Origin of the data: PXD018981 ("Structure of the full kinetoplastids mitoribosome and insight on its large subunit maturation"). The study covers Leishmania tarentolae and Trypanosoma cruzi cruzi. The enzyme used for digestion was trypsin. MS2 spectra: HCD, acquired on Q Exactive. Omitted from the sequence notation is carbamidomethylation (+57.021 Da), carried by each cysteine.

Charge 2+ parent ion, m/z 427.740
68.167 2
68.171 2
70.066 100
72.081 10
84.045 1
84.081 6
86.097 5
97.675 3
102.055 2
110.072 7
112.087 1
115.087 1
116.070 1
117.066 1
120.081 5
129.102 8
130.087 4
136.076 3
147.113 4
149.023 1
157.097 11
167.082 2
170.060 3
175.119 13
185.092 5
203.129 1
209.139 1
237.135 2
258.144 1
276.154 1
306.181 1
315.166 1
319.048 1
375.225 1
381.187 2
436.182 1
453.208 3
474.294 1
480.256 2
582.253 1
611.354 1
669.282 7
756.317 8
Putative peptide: GSVHVVEK (fairly confident, 90%)
Formula: C37H63N11O12 | Monoisotopic mass: 853.4658 Da | Intensity explained: 23% | From protein: Pentacotripeptide-repeat region of PRORP domain-containing protein (LtaPh_2904451, A0A640KL19) | Residues: 329-336 | Neutral mass: 853.465 Da | Specificity: one end was not made by the enzyme | Order taken from the database: G1-V3
Assignments: 147.113: y1 +K, 276.154: y2 +E, 375.225: y3 +V, 474.294: y4 +V, 611.354: y5 +H, 306.181: y5^2, 381.187: b4, 480.256: b5 +V, 129.102: y1-H2O, 130.087: y1-NH3, 258.144: y2-H2O, 117.066: a2, 72.081: Imm-V, 84.045: Imm-E-H2O, 84.081: Imm-K-NH3, 102.055: Imm-E, 110.072: Imm-H